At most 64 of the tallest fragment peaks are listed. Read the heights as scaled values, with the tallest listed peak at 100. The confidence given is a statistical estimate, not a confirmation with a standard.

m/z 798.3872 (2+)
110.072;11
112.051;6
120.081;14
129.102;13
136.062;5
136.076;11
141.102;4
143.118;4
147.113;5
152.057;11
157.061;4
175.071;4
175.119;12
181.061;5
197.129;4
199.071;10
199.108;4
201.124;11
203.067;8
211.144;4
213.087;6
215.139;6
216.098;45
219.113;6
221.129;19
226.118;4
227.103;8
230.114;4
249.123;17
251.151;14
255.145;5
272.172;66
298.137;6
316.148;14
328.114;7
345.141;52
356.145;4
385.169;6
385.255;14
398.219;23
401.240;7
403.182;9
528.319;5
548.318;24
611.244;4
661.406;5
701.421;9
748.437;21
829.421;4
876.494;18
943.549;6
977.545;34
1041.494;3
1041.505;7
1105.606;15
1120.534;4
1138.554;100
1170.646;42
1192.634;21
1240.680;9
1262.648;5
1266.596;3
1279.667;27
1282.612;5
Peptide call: SQEIPPDWDQGPVK
Estimated probability: 0.99
Alternatives: none found
PTMs: none
Monoisotopic mass: 1594.7627 Da
Explained intensity: 30%
Cleavages seen: 7 of 13
From protein: Protein disulfide-isomerase A2 (Pdia2, D3Z6P0)
Location: 381-394
Organism: Mus musculus
Neutral mass: 1594.760 Da
Peptide ends: one end was not made by the enzyme
Stretches of unproven order: S1-Q2, P6-D7, W8-D9, Q10-V13
Fragment matches:
y1-H2O: 129.102
y1: 147.113
b2-NH3: 199.071
b2: 216.098
b3-NH3: 328.114
b3: 345.141
y5: 528.319
internal-PPDWD: 611.244
y7: 829.421
y9: 1041.505
y10-H2O: 1120.534
y10: 1138.554

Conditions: The biological source of the sample is Mus musculus. Conditions of this sample: strain: NOD; material: pancreatic islets. For digestion, trypsin was used. Data were collected on timsTOF. Fragments with a clear isotope pattern were recalculated as singly charged ions.